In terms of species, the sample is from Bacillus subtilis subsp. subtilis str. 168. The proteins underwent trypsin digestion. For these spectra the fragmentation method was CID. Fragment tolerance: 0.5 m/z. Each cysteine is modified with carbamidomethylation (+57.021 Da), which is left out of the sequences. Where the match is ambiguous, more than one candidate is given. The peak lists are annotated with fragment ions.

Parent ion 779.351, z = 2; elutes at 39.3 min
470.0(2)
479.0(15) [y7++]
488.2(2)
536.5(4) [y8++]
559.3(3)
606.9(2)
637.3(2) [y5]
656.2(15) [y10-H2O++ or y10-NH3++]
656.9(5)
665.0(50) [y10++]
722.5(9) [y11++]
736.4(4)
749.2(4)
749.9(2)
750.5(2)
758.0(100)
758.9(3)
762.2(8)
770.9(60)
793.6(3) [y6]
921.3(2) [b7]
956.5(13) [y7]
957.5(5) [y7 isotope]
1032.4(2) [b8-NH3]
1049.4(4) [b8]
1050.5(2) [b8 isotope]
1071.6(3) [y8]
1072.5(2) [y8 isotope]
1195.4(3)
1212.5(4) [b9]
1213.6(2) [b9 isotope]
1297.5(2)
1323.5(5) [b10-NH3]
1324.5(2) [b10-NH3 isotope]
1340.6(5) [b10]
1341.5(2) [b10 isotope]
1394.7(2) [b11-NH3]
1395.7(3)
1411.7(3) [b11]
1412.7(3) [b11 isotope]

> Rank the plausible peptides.
  [+43.0058]-ADQEDYRQYQAK (prob. 85%)
  other (prob. 15%)

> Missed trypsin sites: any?
The chain stayed uncut after R7, which makes 1.

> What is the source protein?
Small ribosomal subunit protein bS1 homolog (ypfD, P38494), residues 350 to 361.

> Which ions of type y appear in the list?
y5, y6, y7, y8, y10 and y11.

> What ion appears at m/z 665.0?
The peak at m/z 665.0 comes from y10++, that is, the last 10 residues (QEDYRQYQAK), charge 2+.